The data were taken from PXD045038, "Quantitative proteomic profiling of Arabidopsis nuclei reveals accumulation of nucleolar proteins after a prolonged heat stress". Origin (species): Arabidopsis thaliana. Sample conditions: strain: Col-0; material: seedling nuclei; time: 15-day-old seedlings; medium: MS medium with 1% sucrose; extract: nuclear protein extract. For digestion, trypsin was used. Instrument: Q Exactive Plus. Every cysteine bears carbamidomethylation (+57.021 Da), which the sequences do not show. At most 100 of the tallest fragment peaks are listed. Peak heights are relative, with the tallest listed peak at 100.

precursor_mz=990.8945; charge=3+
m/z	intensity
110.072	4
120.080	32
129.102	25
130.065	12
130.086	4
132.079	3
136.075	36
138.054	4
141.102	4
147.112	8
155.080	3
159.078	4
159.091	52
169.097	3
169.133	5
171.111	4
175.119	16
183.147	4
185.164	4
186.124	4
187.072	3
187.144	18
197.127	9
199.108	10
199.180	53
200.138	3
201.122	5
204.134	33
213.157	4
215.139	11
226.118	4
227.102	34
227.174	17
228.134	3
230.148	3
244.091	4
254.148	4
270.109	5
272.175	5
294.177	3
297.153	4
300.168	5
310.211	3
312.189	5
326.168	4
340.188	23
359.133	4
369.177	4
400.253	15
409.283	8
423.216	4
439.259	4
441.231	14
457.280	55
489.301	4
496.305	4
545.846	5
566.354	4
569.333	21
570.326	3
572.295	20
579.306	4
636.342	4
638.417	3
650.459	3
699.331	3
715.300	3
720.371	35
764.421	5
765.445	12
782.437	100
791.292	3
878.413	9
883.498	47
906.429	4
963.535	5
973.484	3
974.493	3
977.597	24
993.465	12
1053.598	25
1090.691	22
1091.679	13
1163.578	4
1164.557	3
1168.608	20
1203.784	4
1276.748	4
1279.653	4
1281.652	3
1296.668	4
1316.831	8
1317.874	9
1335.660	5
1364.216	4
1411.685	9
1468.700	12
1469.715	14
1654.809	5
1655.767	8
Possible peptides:
1. LIPEITKPVLVLWGDQDGLTPLDGPVGK (confidence 90%)
2. LIPEITKPVVLLWGDQDGLTPLDGPVGK (confidence 10%)
These differ by one swap of neighbours.
Elemental formula: C138H224N32O40 | Monoisotopic mass: 2969.6478 Da | Precursor mass error: +4.7 ppm | Cleavages seen: 17 of 27 | Neutral mass: 2969.662 Da | Order not fixed by the main ion series: P3-I5, T6-V9, L10-V11, G18-L19, P21-L22, P25-V26
Ion assignments, taking the likeliest candidate:
147.112 y1 +K
204.134 y2 +G
400.253 y4 +PV
457.280 y5 +G
572.295 y6 +D
782.437 y8 +PL
883.498 y9 +T
1053.598 y11 +GL
1168.608 y12 +D
1296.668 y13 +Q
1411.685 y14 +D
1468.700 y15 +G
1654.809 y16 +W
227.174 b2 +LI
566.354 b5 +PEI
496.305 b9^2
1203.784 b11 +LV
1316.831 b12 +L
129.102 y1-18
130.086 y1-17
186.124 y2-18
764.421 y8-18
1279.653 y13-17
1364.216 y26-17^2
199.180 a2
155.080 int. GP
169.133 int. PV-28
171.111 int. GL
185.164 int. VL-28
187.144 int. IT-28
197.127 int. PV
199.108 int. TP
213.157 int. VL
215.139 int. IT
227.102 int. PE
230.148 int. TK
244.091 int. DQ
254.148 int. GPV
270.109 int. DGP
272.175 int. LW-28
294.177 int. LTP-18
300.168 int. LW
310.211 int. PVL
312.189 int. LTP
326.168 int. PLD
359.133 int. WGD
369.177 int. DGPV
441.231 int. PEIT
579.306 int. PLDGPV
159.091 immonium W
1469.715 y15+i